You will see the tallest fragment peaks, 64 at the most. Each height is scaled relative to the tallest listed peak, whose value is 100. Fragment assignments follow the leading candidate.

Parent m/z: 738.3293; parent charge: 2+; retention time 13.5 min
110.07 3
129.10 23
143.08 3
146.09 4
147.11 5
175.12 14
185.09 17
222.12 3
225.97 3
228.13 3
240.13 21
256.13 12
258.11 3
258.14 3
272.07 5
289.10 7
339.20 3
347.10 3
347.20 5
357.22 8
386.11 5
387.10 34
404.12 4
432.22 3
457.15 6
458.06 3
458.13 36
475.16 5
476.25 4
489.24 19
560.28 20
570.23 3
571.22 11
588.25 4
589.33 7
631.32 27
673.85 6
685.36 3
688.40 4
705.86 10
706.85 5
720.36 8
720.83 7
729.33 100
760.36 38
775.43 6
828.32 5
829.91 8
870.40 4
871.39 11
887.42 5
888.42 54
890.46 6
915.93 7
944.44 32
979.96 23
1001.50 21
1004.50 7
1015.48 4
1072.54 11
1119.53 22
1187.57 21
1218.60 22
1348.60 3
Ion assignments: 175.12 [y1], 432.22 [y4], 489.24 [y5], 560.28 [y6], 631.32 [y7], 760.36 [y8], 888.42 [y9], 1001.50 [y10], 1072.54 [y11], 1187.57 [y12], 289.10 [b2], 404.12 [b3], 475.16 [b4], 871.39 [y9-17], 272.07 [b2-17], 386.11 [b3-18], 387.10 [b3-17], 457.15 [b4-18], 458.13 [b4-17], 570.23 [b5-18], 571.22 [b5-17], 828.32 [b7-17], 729.33 [precursor-18^2], 143.08 [int. AA], 258.11 [int. QE], 347.10 [int. C[Carbamidomethyl]DA]
Match: QC[Carbamidomethyl]DALQEAAGGAER
Confidence: very strong, 99%
Other possibilities: none
Formula: C57H94N20O24S; Monoisotopic mass: 1474.6471 Da; Precursor error: -2.0 ppm; Intensity explained: 59%; Bonds covered: 10 of 13; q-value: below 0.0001; Source protein: Xylulose kinase (xylb, A0A8D3D4Q7); Location: 164-177; Residues whose order the peaks leave open: Q1-C2, G11-E13
Looks chimeric with: EKVDDNSVLEATR (2+, m/z 738.37): 258.14 [b2], 347.20 [y3], 589.33 [y5], 688.40 [y6], 775.43 [y7], 1004.50 [y9], 1119.53 [y10], 1218.60 [y11]

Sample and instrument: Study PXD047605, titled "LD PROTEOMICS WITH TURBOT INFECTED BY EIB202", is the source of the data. Taxon: Scophthalmus maximus. Turbot were injected intraperitoneally with PBS, live Edwardsiella piscicida EIB202, or inactivated EIB202 to test how immune stimulation changes the liver lipid droplet proteome. Liver lipid droplets were isolated 48 hours after injection and analysed by label-free quantitative proteomics. Recorded for this sample: material: liver lipid droplets; time: 48 hours post-injection; treatment: PBS injection (control). Peptides were generated by digestion with trypsin. Tandem mass spectra were obtained on Q Exactive HF by means of HCD fragmentation.